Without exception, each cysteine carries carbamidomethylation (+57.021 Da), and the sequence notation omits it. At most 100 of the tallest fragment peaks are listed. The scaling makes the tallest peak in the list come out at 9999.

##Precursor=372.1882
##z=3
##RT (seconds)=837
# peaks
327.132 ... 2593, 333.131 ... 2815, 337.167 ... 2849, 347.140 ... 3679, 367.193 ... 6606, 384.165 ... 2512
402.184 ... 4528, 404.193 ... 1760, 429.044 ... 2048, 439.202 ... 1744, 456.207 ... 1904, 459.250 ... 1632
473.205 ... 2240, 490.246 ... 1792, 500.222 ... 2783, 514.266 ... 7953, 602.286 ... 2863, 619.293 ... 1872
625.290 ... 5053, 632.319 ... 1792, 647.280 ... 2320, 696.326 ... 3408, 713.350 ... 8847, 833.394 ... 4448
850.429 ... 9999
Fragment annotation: 367.193 y3 | 384.165 b3-H2O | 402.184 b3 | 456.207 b7^2 | 473.205 b4 | 500.222 int(YHAQ) | 514.266 y4 | 625.290 y5-NH3 | 696.326 y6-NH3 | 713.350 y6 | 833.394 y7-NH3 | 850.429 y7
Proposed sequence: TYHAQFYGK, very likely, 90%
Mods: none; Chemical formula: C53H71N13O14; Precursor mass error: +16.5 ppm; Backbone bonds with an ion: 6 of 8; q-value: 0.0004; Stretches of unproven order: T1-Y2, G8-K9

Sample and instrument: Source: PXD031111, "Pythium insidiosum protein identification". The material is from Pythium sp. PV So7. Sample conditions: strain: Pi-S; material: cell-free culture filtrate; medium: Sabouraud dextrose broth; time: 7 days; treatment: 37 °C (body temperature). The protein sample was treated with trypsin for digestion. Instrument of acquisition: Bruker Daltonics micrOTOF series.